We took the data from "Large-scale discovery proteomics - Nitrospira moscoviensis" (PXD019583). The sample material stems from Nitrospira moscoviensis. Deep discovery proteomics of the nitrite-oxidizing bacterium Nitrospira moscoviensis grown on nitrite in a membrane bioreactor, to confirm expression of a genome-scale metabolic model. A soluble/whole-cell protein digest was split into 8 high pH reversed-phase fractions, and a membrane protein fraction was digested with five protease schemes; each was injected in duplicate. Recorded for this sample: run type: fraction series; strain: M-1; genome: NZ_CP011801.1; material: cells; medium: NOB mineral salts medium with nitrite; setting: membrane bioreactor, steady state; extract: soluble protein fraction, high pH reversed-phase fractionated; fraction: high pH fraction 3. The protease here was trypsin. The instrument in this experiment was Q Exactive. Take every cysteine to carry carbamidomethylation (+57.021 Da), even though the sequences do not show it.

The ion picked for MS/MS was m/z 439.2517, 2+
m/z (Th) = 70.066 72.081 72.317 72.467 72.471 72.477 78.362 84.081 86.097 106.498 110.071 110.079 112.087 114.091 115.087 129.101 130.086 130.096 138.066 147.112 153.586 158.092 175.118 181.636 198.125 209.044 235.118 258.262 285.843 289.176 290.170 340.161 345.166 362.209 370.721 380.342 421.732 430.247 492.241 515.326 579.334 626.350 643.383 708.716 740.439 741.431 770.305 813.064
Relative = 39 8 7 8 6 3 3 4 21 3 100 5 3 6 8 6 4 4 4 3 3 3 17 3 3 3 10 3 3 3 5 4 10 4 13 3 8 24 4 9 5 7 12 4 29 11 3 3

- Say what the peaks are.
  175.118 y1 +R, 515.326 y4 +NII, 643.383 y5 +Q, 740.439 y6 +P, 370.721 y6^2, 235.118 b2 +HP, 158.092 y1-NH3, 626.350 y5-NH3, 362.209 y6-NH3^2, 345.166 b3-H2O, 430.247 parent-H2O^2, 340.161 int PQN, 70.066 imm P, 86.097 imm L/I, 110.071 imm H, 112.087 imm R-NH3

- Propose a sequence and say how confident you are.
  HPQNIIR - very likely, 95%

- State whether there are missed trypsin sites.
  Zero missed sites.